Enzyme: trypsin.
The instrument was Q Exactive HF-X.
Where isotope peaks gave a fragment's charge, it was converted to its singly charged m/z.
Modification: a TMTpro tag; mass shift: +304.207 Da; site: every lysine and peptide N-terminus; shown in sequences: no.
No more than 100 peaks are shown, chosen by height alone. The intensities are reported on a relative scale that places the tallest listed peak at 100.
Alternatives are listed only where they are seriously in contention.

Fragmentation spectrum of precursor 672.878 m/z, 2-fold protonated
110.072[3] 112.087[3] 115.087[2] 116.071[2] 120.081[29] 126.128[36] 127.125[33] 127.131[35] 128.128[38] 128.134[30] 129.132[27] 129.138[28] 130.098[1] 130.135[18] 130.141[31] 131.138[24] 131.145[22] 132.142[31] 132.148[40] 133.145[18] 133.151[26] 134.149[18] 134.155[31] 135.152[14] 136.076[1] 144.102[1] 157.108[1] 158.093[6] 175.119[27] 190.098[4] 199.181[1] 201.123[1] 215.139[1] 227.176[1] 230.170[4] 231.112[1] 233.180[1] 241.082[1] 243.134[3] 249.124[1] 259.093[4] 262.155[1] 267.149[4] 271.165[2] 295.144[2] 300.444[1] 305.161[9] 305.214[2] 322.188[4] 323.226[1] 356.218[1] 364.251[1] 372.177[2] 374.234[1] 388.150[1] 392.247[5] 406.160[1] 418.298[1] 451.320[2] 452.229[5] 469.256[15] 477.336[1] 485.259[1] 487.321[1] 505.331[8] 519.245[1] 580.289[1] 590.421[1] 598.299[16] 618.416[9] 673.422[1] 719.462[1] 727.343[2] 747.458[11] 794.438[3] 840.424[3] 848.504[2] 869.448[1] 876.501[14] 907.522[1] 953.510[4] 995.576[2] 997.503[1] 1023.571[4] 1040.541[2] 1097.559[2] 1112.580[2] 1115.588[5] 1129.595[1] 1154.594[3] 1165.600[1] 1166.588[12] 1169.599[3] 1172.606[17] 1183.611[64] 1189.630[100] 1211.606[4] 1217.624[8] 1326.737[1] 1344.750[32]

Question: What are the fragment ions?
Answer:
112.087: imm R-NH3
120.081: imm F
126.128: reporter
127.125: reporter
127.131: reporter
128.128: reporter
128.134: reporter
129.132: reporter
129.138: reporter
130.135: reporter
130.141: reporter
131.138: reporter
131.145: reporter
132.142: reporter
132.148: reporter
133.145: reporter
133.151: reporter
134.149: reporter
134.155: reporter
135.152: reporter
157.108: y1-H2O
158.093: y1-NH3
175.119: y1
305.161: y2-NH3
305.214: whole tag
322.188: y2
356.218: int LLE
364.251: a1
372.177: int LEE
388.150: int EEF-H2O
392.247: b1
406.160: int EEF
452.229: y3-NH3
469.256: y3
477.336: a2
485.259: int LLEE
487.321: b2-H2O
505.331: b2
519.245: int LEEF
580.289: y4-H2O
590.421: a3
598.299: y4
618.416: b3
719.462: a4
727.343: y5
747.458: b4
840.424: y6
848.504: a5
876.501: b5
953.510: y7
995.576: a6
1023.571: b6
1344.750: parent

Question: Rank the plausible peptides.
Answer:
  SLLEEFFR | confident